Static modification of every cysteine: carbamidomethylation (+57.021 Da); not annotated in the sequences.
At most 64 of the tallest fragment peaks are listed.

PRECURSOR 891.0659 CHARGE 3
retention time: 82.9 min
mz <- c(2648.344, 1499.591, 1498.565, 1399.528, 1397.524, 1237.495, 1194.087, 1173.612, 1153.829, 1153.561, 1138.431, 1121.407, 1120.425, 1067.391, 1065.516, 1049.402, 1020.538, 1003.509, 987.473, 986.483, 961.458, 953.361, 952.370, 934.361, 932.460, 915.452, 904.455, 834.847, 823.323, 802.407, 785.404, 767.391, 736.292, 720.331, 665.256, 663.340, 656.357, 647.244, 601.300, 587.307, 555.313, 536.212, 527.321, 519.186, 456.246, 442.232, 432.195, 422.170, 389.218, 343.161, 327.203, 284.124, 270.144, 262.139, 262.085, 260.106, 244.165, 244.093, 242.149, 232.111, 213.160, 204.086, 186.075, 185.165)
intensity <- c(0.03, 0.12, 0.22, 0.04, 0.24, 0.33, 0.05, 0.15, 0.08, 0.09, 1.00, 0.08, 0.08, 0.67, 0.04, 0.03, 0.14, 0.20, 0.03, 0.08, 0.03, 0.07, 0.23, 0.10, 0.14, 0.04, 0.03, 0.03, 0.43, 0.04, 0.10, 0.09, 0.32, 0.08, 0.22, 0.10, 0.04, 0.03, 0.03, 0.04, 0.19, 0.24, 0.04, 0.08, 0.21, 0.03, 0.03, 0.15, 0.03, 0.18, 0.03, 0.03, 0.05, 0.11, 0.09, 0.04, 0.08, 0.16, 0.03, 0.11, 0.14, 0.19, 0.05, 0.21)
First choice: LVNEVTEFAK(ac)TCVADESAENCDK
Posterior probability: 0.99
Molecular formula: C110H175N29O44S2; Calculated monoisotopic mass: 2670.1789 Da; Source protein: Albumin (ALB, P02768); Protein positions: 66-88; Organism: Homo sapiens; Order not shown by the fragments: L1-V2, D22-K23
Peak labels: {"1138.43": "y(10)", "1067.39": "y(9)", "823.32": "y(7)", "1237.50": "y(11)", "736.29": "y(6)", "536.21": "y(4)", "1397.52": "y(12)", "952.37": "y(8)", "665.26": "y(5)", "1498.57": "y(13)", "185.17": "a(2)", "456.25": "b(4)", "1003.51": "b(9)", "555.31": "b(5)", "343.16": "internal VNE", "244.09": "internal NE", "1173.61": "b(10)", "422.17": "y(3)", "932.46": "b(8)", "213.16": "b(2)", "232.11": "internal CV-CO", "262.14": "y(2)", "785.40": "b(7)", "934.36": "y(8)-H2O", "262.09": "internal TC", "767.39": "b(13) 2+", "986.48": "b(9)-NH3", "1120.43": "y(10)-H2O", "1121.41": "y(10)-NH3", "519.19": "y(4)-NH3", "656.36": "b(6)", "527.32": "a(5)", "260.11": "internal CV", "587.31": "b(10) 2+", "915.45": "b(8)-NH3", "327.20": "b(3)", "242.15": "internal AK(ac)", "389.22": "internal FAK(ac)", "647.24": "y(5)-H2O", "834.85": "y(14) 2+", "442.23": "internal VNEV"}

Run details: The sample was taken from Homo sapiens. Microvesicles isolated from pooled cerebrospinal fluid; proteins separated by SDS-PAGE, gel lanes cut into bands and digested; LC-MS/MS on Q Exactive instruments. The proteins were cleaved with trypsin. Precursor fragmentation: HCD.